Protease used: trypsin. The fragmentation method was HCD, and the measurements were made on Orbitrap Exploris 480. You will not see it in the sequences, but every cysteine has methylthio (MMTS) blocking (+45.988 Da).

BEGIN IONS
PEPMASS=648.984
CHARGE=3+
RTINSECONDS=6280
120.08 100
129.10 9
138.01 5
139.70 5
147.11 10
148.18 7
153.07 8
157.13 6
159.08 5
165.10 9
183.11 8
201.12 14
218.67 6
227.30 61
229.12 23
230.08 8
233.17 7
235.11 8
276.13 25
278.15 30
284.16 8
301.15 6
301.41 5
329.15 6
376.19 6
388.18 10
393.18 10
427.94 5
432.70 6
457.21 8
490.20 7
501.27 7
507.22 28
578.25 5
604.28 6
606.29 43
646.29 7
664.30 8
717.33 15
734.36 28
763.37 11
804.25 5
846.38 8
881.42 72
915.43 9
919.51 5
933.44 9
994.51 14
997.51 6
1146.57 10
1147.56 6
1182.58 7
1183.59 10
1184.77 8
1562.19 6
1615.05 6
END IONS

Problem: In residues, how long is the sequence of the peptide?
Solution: The peptide has 18 residues.

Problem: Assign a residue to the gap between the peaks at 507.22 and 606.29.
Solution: The gap is 99.07, which matches valine (V), residue mass 99.07.

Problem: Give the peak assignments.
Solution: 120.08 (Imm-F), 129.10 (y1-H2O), 147.11 (y1), 201.12 (a2), 229.12 (b2), 230.08 (int(ND)), 235.11 (int(FS)), 276.13 (int(FQ)), 278.15 (y2), 301.15 (int(SGGV)), 329.15 (int(VND)), 376.19 (b3), 393.18 (y3), 432.70 (y7-NH3 2+), 457.21 (int(QVND)), 490.20 (y4-NH3), 507.22 (y4), 606.29 (y5), 646.29 (b7-H2O), 664.30 (b7), 717.33 (y6-NH3), 734.36 (y6), 763.37 (b8), 881.42 (y7), 933.44 (b10-H2O), 994.51 (y8), 1182.58 (y10)

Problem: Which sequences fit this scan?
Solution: LDFSSGGVSTIFQVNDMK
Certainty: near certain, 99%
Other candidates: none in contention